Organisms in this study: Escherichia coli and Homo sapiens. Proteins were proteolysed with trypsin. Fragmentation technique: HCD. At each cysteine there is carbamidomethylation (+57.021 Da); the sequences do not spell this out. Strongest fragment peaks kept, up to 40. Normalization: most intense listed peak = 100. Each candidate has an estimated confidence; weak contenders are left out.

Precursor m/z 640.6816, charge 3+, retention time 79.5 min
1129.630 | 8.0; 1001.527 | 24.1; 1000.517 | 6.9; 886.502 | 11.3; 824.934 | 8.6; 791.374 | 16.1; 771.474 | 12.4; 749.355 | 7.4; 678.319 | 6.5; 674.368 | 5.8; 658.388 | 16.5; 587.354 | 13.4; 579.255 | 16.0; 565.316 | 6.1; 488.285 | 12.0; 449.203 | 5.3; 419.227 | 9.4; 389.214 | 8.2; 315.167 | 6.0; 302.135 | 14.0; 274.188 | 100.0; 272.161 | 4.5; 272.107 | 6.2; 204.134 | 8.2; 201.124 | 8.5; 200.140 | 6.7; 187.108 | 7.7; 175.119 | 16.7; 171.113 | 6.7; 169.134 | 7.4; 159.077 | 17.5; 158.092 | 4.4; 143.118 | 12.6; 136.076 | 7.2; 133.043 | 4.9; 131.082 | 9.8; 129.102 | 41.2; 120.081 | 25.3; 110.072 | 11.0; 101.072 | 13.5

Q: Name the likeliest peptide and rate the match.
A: TGISDVFAKN[Deamidated]DLAVVDVR (very strong, 99%)

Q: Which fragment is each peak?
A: 120.081 Imm-F; 131.082 a2+; 143.118 internal GI-CO; 158.092 y1-NH3+; 159.077 b2+; 171.113 internal GI; 175.119 y1+; 200.140 internal AK; 201.124 internal IS; 272.161 b3+; 274.188 y2+; 302.135 internal SDV; 315.167 internal AKN[Deamidated]; 389.214 y3+; 449.203 internal SDVF; 488.285 y4+; 565.316 y10++; 587.354 y5+; 658.388 y6+; 674.368 y12++; 771.474 y7+; 824.934 y15++; 886.502 y8+; 1001.527 y9+; 1129.630 y10+

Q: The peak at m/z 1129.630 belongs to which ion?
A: You are looking at y10+ at m/z 1129.630, which corresponds to the last 10 residues (KNDLAVVDVR), charge 1+.

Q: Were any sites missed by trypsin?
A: Missed sites: 1, after K9.